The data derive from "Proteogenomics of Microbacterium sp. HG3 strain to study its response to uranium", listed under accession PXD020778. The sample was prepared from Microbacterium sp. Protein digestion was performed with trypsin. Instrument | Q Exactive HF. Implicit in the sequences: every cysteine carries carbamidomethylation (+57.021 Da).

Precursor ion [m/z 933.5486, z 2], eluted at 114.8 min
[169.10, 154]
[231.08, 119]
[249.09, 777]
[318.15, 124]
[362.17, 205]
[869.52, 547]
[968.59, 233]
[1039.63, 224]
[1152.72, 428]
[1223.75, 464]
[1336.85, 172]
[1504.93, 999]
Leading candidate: M[Oxidation]TLPAIALAVPVIGQLSR, 90%
Formula: C84H148N22O23S; Error: +1.0 ppm; Observed mass: 1865.083 Da; Residues whose order the peaks leave open: M1-T2, P4-A5, P11-R18
Ions assigned:
ion	m/z
int(PA)	169.10
b2-H2O	231.08
b2	249.09
b3	362.17
y8	869.52
y9	968.59
y10	1039.63
y11	1152.72
y12	1223.75
y13	1336.85
y15	1504.93